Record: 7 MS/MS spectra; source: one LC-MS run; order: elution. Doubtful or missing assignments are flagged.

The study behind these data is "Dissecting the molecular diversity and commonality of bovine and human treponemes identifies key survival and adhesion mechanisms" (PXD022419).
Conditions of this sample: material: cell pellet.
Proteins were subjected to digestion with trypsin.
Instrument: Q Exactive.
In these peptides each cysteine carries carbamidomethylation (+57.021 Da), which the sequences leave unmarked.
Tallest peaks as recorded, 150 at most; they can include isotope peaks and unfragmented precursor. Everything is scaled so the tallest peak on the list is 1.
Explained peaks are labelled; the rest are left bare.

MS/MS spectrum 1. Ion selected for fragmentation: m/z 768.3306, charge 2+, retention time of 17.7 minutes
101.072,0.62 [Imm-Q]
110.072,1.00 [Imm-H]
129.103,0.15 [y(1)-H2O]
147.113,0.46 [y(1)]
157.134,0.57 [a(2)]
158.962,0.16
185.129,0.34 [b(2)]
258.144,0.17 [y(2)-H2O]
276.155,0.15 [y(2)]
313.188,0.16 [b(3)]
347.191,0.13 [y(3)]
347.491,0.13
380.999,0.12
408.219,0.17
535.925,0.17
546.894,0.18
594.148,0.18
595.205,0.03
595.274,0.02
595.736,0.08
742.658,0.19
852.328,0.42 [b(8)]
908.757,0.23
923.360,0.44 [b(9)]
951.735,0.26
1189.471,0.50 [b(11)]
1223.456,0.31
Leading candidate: ALQACNGDAHEAEK with a sodium ion in place of a proton (+21.982 Da); the site is not settled - highly likely
Protein match: Elongation factor Ts (tsf, A0A0B7GS02)

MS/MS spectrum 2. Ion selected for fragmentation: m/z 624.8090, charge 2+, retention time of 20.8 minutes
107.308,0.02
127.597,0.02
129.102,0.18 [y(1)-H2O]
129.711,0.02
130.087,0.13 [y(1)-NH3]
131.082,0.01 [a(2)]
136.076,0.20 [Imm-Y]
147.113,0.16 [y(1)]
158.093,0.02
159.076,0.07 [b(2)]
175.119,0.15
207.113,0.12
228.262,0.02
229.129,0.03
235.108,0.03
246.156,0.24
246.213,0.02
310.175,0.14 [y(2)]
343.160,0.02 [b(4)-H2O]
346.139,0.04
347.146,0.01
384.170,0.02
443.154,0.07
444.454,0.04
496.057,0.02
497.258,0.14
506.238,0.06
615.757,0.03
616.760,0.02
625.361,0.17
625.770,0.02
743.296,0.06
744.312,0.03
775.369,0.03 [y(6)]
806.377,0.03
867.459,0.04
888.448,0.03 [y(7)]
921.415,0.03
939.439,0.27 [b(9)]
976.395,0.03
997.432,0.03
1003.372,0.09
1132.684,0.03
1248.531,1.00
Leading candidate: TGTTIAEKDYK + a sodium ion in place of a proton (+21.982 Da) (site open) - highly likely

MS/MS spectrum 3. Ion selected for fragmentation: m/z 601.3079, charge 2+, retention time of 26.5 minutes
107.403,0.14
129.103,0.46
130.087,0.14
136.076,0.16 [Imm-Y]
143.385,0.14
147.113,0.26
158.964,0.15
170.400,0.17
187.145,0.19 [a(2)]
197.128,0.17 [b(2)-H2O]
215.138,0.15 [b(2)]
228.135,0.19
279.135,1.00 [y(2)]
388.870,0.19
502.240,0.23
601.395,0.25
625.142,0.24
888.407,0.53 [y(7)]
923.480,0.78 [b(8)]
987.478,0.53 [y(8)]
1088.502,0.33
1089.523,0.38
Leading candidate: LTVSDEKKPY with a sodium ion in place of a proton (+21.982 Da) (unlocalised) - about even

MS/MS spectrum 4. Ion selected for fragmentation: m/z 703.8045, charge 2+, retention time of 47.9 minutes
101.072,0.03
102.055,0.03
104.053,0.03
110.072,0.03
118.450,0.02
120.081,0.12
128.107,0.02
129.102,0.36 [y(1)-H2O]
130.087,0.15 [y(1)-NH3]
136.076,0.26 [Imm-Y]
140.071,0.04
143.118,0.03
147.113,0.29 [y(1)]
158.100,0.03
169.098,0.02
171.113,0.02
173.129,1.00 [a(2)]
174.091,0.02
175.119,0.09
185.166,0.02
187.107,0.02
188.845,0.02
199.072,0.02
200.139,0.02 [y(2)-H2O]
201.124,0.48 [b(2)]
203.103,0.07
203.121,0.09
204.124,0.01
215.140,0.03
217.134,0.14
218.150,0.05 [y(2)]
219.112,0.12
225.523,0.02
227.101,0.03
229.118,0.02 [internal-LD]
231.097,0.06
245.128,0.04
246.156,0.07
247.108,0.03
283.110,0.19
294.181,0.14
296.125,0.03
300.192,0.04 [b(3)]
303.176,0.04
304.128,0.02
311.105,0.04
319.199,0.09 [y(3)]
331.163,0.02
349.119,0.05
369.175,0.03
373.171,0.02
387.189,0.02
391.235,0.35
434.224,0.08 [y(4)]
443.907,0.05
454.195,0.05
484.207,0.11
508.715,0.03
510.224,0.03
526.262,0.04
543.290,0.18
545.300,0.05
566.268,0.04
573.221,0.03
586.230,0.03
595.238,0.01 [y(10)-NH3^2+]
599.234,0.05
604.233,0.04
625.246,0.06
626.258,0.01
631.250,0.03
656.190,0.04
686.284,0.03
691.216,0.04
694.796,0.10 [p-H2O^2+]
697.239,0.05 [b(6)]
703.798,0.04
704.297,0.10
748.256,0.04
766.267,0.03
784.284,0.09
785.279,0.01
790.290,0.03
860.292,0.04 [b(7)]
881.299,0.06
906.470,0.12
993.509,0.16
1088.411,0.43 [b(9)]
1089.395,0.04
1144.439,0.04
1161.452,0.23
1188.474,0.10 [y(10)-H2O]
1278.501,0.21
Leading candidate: SLVEDDYLDTAK, carrying a calcium ion in place of two protons (+37.947 Da) at an undetermined site - highly likely
Protein match: Phosphoglycerate kinase (pgk, A0A0B7GTT2)

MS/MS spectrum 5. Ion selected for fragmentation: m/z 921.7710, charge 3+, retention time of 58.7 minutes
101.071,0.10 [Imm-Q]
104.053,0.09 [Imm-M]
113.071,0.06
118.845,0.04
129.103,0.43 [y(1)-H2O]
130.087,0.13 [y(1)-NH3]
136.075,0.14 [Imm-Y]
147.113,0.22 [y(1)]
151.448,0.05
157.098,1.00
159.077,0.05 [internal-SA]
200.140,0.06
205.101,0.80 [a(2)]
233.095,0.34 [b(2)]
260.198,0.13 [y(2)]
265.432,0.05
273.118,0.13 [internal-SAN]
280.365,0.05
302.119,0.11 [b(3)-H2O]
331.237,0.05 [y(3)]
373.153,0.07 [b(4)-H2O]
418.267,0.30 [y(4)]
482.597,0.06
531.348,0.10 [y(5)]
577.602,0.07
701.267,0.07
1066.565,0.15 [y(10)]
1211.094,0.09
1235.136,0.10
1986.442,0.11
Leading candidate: TMSANLM(ox)TAMKEQEN(deam)GSYEVLSAIK - more likely than not or TMSAN(deam)LM(ox)TAMKEQENGSYEVLSAIK - less likely

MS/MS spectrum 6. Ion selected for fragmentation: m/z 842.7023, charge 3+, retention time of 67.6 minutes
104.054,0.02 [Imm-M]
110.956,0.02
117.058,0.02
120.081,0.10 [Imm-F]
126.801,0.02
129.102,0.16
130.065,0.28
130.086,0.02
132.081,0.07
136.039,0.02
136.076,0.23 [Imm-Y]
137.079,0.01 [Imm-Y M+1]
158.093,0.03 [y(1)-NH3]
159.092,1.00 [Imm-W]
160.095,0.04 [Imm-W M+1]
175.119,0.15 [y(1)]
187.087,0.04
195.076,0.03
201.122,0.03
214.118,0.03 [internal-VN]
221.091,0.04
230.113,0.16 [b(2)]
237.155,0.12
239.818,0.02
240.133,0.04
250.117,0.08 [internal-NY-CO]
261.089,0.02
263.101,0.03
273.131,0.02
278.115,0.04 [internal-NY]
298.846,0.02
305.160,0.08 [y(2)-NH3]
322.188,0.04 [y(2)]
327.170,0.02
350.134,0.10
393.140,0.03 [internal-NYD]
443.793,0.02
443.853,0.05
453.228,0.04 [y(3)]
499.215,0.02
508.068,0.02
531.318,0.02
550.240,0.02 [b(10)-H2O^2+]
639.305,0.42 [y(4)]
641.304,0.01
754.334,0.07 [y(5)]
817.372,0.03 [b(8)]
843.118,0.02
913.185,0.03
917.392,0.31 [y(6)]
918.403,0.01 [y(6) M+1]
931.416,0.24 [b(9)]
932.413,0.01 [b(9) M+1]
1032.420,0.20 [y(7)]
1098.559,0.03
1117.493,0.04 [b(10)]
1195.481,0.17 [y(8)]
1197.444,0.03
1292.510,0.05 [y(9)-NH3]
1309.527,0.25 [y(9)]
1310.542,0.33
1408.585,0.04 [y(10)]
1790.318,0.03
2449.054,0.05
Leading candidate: TQEKDSAGNWVNYDYDWMFR isolated at M+1 - almost certain
Backbone bonds with an ion: 13 of 19; Protein match: glycerophosphodiester phosphodiesterase (glpQ, A0AAE6IW36)

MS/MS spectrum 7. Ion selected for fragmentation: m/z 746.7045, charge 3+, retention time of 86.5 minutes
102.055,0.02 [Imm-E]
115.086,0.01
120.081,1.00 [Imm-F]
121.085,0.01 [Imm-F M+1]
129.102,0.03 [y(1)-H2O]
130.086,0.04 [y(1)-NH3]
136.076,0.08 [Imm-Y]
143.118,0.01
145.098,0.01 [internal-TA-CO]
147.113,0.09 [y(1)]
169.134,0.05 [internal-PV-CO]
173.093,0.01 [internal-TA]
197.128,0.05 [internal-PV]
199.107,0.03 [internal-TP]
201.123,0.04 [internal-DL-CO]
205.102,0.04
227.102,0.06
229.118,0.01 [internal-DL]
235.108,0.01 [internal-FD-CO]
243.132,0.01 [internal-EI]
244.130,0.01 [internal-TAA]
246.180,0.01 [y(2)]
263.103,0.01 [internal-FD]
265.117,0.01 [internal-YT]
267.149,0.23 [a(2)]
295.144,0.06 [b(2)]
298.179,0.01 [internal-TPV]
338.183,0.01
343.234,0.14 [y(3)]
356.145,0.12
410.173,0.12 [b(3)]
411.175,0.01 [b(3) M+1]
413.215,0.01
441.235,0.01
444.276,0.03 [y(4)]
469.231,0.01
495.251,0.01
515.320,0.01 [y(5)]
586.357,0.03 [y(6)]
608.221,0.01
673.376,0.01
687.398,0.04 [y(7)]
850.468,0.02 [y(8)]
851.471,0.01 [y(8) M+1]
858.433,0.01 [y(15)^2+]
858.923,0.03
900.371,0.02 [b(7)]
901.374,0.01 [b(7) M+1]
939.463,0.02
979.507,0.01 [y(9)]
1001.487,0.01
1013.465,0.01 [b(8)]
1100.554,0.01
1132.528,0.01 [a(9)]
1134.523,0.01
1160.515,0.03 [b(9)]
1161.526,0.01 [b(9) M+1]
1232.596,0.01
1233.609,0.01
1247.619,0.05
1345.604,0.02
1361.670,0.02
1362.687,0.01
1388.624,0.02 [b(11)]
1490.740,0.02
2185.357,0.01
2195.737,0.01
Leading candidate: FFDLPEEIFVEYTAATPVK and a sodium ion in place of a proton (+21.982 Da), position not fixed by the fragments - highly likely
Protein match: Class B acid phosphatase (aphA, A0A0B7GUH3)